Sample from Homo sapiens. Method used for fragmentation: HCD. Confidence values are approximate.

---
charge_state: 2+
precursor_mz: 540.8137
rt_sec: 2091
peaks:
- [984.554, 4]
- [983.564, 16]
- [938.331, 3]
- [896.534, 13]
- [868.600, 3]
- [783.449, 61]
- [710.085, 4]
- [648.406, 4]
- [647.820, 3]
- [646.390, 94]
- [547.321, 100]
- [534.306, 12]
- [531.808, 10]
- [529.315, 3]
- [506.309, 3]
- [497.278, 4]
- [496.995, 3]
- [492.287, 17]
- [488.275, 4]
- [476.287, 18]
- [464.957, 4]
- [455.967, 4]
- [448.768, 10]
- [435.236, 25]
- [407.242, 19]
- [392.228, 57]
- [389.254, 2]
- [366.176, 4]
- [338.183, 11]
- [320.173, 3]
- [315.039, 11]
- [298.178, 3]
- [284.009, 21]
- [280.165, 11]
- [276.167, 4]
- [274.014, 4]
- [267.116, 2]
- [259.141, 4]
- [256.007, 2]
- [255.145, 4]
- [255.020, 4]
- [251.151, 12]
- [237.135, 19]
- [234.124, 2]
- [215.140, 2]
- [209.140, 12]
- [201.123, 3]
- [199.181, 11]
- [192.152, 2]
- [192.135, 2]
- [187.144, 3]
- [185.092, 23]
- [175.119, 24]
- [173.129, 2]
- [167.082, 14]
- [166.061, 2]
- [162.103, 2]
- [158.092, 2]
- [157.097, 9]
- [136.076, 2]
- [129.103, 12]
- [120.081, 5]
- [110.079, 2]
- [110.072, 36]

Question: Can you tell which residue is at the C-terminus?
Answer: That is arginine (R).

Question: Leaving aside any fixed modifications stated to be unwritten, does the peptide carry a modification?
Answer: No modification to report.

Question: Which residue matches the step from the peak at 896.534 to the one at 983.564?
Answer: Gap 87.030: serine (S), residue mass 87.032.

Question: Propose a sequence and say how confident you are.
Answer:
- PSLHVASLTR 99%

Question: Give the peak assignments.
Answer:
ion	m/z
y5	547.321
y6	646.390
y7	783.449
y7++	392.228
imm. H	110.072
b4	435.236
y1	175.119
b2	185.092
a4	407.242
internal HV	237.135
y4	476.287
y9++	492.287
y9	983.564
b2-H2O	167.082
y8	896.534
b5	534.306
internal HV-CO	209.140
internal LH	251.151
internal SLH	338.183
b3-H2O	280.165
parent-H2O++	531.808
y8++	448.768
a2	157.097
y2	276.167
y2-NH3	259.141
a5	506.309
y5-H2O	529.315
b3	298.178
internal SL	201.123
internal SLH-H2O	320.173
internal LT-CO	187.144
y3	389.254
y1-NH3	158.092
internal SL-CO	173.129
internal LT	215.140

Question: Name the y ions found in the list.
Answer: y1, y2, y3, y4, y5, y6, y7, y8 and y9.

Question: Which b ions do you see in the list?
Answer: b2, b3, b4 and b5.